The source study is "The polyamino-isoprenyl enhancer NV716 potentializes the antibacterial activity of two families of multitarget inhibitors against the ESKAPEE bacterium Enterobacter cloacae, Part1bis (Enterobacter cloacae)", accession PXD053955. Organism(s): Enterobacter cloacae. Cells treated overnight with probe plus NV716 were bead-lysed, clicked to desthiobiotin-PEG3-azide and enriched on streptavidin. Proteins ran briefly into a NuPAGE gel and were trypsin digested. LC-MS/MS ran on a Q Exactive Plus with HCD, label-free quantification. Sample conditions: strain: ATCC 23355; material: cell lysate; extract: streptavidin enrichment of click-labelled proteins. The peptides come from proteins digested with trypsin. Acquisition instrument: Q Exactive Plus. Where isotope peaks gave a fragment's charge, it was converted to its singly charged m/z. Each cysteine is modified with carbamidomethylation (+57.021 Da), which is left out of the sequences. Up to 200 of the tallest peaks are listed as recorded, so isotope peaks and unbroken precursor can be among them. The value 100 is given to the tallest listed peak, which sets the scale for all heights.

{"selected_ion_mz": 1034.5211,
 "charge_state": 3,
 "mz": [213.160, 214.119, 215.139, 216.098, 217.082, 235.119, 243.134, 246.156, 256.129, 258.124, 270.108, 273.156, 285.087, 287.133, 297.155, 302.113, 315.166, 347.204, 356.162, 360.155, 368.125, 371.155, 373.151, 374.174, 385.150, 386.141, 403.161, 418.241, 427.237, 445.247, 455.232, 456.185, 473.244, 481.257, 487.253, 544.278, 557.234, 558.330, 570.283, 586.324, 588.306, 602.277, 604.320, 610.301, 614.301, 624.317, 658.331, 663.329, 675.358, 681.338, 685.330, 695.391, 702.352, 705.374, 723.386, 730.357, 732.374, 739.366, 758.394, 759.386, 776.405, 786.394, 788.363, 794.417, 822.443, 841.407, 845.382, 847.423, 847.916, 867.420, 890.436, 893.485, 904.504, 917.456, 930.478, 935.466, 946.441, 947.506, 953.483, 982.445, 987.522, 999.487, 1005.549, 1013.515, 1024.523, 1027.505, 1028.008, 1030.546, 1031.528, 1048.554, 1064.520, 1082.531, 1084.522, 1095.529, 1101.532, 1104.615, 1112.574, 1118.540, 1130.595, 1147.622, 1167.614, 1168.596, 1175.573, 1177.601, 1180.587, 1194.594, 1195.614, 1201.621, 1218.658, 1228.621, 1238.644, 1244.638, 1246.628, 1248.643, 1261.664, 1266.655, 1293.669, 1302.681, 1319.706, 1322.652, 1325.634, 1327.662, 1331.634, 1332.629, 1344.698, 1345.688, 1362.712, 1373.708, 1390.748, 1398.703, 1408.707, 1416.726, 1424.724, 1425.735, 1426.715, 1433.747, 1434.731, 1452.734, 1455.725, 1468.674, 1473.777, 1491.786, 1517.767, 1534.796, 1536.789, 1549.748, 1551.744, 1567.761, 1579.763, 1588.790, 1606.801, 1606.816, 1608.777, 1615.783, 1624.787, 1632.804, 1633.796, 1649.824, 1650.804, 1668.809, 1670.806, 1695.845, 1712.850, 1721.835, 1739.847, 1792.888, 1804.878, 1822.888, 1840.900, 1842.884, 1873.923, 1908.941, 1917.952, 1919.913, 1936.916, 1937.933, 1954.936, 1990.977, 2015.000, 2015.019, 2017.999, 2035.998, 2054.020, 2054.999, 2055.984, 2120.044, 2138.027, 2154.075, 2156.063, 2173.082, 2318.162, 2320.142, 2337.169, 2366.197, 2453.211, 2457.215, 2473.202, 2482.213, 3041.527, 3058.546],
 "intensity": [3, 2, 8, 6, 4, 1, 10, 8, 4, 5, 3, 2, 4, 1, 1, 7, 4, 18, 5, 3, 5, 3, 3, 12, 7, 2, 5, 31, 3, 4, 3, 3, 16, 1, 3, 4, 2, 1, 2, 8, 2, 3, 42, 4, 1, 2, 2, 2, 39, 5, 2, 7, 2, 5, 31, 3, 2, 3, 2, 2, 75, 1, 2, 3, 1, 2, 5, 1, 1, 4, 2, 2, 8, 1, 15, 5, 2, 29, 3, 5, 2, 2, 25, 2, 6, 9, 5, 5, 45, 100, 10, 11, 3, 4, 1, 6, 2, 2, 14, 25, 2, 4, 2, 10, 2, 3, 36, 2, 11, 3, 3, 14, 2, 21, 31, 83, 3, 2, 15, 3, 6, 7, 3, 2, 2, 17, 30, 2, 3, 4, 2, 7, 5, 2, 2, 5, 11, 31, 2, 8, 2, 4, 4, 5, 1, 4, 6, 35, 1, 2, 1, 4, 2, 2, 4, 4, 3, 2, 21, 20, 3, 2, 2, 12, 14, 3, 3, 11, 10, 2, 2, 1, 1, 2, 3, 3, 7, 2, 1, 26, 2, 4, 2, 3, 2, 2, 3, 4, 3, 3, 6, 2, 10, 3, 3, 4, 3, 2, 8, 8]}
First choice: ELMVIHPDFLAWDTATNVTK[+43.0058]TAWATAR [probable, 90%]
Theoretical neutral mass: 3100.5440 Da
Precursor error: -0.8 ppm
Matched intensity: 73%
Bonds covered: 23 of 26
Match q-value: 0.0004
Protein: Phage tail sheath protein (HWQ14_08380, A0A7H8UCX9)
Peaks accounted for:
internal VI: 213.160
internal NV: 214.119
a2: 215.139
internal TN: 216.098
internal DT: 217.082
internal HP: 235.119
b2: 243.134
y2: 246.156
internal AW: 258.124
internal TK[+43.0058]: 273.156
internal ATN: 287.133
internal TNV-18: 297.155
internal WD: 302.113
internal TNV: 315.166
y3: 347.204
b3-18: 356.162
internal PDF: 360.155
internal AWD: 373.151
b3: 374.174
internal WDT-18: 385.150
internal WDT: 403.161
y4: 418.241
a4: 445.247
b4-18: 455.232
b4: 473.244
internal MVIH: 481.257
internal PDFLA: 544.278
a5: 558.330
b5: 586.324
y5: 604.320
y6-17: 658.331
y6: 675.358
a6: 695.391
b6-18: 705.374
b6: 723.386
internal PDFLAW: 730.357
y7-18: 758.394
y7: 776.405
b8-18: 917.456
y8-17: 930.478
b8: 935.466
y8: 947.506
b18^2: 1027.505
b18^2 isotope: 1028.008
y9-18: 1030.546
y9-17: 1031.528
y9: 1048.554
b9-18: 1064.520
b9: 1082.531
y10-17: 1130.595
y10: 1147.622
b10-18: 1177.601
b10: 1195.614
y11-17: 1244.638
b11-18: 1248.643
y11: 1261.664
b11: 1266.655
y12-18: 1344.698
y12-17: 1345.688
y12: 1362.712
y13-17: 1416.726
y13: 1433.747
b12-18: 1434.731
b12: 1452.734
y14-17: 1517.767
y14: 1534.796
b13-18: 1549.748
b13: 1567.761
y15-17: 1632.804
y15-17 isotope: 1633.796
y15: 1649.824
b14-18: 1650.804
b14: 1668.809
b15-18: 1721.835
b15: 1739.847
b16-18: 1822.888
b16: 1840.900
b17-18: 1936.916
b17-18 isotope: 1937.933
b17: 1954.936
b18-18: 2035.998
b18: 2054.020
b19-17: 2138.027